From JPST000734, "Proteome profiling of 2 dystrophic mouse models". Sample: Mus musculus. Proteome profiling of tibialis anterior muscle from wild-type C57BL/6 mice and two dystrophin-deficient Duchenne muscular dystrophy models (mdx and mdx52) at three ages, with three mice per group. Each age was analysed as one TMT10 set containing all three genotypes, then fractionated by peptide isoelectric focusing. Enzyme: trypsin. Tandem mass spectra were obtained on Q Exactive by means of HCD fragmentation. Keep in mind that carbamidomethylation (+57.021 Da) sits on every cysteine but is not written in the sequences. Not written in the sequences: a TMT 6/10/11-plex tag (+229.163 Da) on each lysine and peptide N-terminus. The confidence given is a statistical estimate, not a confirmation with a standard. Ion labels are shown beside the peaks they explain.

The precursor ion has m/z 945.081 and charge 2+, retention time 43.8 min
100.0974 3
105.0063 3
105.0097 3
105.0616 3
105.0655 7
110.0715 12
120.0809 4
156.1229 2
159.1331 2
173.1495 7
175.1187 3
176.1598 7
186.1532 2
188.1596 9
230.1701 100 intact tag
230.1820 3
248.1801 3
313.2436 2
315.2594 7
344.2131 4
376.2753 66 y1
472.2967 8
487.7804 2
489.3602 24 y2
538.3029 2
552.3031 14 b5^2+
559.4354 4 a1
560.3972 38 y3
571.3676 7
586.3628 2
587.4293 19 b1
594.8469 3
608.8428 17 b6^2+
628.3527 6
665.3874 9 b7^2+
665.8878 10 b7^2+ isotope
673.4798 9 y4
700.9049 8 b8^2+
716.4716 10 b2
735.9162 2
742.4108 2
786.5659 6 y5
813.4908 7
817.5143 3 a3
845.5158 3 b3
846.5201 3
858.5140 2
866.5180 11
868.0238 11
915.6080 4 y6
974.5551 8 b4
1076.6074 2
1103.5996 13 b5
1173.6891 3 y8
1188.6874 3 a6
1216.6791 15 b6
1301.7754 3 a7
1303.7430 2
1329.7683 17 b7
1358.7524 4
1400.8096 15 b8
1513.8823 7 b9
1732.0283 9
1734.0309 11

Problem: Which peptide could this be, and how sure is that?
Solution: KEEEELIALK, probability 99%

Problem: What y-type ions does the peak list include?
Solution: y1, y2, y3, y4, y5, y6 and y8.

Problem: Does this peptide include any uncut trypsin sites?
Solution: Yes, 1; the enzyme did not cut after K1.